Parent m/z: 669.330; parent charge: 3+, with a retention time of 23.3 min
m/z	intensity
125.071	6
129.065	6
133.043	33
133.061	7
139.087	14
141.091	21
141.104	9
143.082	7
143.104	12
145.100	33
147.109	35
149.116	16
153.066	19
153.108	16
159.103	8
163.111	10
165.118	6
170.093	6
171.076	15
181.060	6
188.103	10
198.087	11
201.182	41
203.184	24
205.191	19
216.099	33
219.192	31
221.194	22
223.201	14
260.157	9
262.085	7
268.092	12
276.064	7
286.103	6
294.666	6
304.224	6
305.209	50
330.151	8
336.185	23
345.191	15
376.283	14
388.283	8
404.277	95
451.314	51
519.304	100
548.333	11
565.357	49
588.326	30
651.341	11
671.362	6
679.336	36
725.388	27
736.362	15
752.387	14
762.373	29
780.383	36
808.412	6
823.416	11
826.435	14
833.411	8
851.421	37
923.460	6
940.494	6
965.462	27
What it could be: {"[+304.2054]-VDC[+57.0215]TANTNTC[+57.0215]NK[+304.2054]": 0.99}
Mods: an iTRAQ 8-plex tag on the N-terminus, carbamidomethylation on C3, carbamidomethylation on C10 and an iTRAQ 8-plex tag on K12 | Elemental formula: C66[13C]14H136N24[15N]2O29S2 | Explained intensity: 56% | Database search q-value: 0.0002 | From protein: Protein disulfide-isomerase (Pdia3, D3K382) | Species: Capra hircus | Neutral mass: 2004.968 Da | Order not shown by the fragments: T7-N8
Identified fragments:
imm. C(cam)	133.043
internal NT-CO	188.103
internal NT-H2O	198.087
internal NT	216.099
internal C[+57.0215]T	262.085
internal DC[+57.0215]	276.064
whole tag	305.209
a1	376.283
b1	404.277
y1	451.314
b2	519.304
y2-NH3	548.333
y2	565.357
a3	651.341
b3	679.336
y3	725.388
a4	752.387
b4-H2O	762.373
b4	780.383
y4	826.435
b5-H2O	833.411
b5	851.421
y5-NH3	923.460
b6	965.462

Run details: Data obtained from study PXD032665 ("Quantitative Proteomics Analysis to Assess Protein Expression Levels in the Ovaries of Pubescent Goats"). The sample was obtained from Capra hircus. The sample: strain: Anhui white goat; material: ovary; itraq mix: prepubertal and pubertal ovaries. Protease: trypsin. MS used: Q Exactive HF.